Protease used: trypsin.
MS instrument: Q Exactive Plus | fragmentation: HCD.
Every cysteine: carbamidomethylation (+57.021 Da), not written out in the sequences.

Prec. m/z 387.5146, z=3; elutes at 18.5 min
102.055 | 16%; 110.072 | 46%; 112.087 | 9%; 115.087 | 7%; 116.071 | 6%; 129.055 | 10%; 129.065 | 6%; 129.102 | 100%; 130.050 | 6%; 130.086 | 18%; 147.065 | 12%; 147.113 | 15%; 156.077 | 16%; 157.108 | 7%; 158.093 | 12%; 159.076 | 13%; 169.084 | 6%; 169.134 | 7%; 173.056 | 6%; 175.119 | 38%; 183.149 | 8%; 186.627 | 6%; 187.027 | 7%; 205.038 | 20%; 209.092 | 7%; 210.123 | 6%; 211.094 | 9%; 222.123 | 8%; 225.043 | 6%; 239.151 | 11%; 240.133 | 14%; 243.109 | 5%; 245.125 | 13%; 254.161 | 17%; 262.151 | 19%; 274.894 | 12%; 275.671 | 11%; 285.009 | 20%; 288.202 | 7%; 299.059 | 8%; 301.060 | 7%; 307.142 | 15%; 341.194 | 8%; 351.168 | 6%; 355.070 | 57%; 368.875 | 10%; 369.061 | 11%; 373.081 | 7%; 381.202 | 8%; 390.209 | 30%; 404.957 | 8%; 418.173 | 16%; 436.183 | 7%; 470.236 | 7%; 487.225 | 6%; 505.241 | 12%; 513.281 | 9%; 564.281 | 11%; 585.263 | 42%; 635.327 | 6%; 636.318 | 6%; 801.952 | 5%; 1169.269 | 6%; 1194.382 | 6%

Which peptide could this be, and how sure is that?
RPSEDADGASR (confidence 0.99)

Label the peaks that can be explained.
b5 (585.263), y1 (175.119), y4 (390.209), y2 (262.151), b2 (254.161), E immonium (102.055), y2-17 (245.125), y1-17 (158.093), y5 (505.241), R-17 immonium (112.087), b3 (341.194), b4 (470.236), y1-18 (157.108), y5-18 (487.225)